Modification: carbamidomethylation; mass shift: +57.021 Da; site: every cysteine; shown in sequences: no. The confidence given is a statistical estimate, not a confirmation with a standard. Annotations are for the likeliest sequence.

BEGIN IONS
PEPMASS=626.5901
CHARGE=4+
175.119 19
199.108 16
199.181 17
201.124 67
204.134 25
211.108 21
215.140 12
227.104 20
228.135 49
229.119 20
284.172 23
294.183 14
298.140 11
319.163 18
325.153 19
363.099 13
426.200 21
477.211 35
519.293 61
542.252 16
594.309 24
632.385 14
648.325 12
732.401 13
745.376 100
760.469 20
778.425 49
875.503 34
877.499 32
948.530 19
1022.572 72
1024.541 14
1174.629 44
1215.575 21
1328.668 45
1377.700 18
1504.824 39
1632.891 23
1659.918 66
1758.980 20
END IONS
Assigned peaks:
mz,ion
204.134,y2
319.163,y3
648.325,y6
745.376,y7
1504.824,y13
1632.891,y14
1659.918,b13
1758.980,b14
542.252,internal PETVD
Ranked matches: {"KLILENCQFIRPFVPETVDGK": "90%"}
Modifications: only the fixed ones
Formula: C114H183N29O32S
Calculated mass: 2502.3305 Da
Protein: ornithine decarboxylase (speF, A0A7H8UJ80)
Position in protein: 433-453
Stretches of unproven order: K1-C7, F9-F13, E16-V18, G20-K21

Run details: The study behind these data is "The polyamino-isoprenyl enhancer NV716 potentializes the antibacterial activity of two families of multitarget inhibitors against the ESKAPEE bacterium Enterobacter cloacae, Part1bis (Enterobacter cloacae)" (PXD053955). Sample: Enterobacter cloacae. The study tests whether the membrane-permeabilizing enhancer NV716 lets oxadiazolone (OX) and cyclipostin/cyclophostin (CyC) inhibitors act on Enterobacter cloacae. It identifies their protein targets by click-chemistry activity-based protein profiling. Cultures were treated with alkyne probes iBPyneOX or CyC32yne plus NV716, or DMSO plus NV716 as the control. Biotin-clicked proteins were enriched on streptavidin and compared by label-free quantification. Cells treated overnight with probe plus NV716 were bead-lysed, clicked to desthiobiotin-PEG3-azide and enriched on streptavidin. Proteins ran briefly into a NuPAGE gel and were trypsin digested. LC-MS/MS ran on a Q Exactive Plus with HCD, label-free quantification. Conditions of this sample: strain: ATCC 23355; material: cell lysate; extract: streptavidin enrichment of click-labelled proteins. The protease used was trypsin. The instrument was Q Exactive Plus. Charge deconvolution was applied to those fragments whose charge was readable.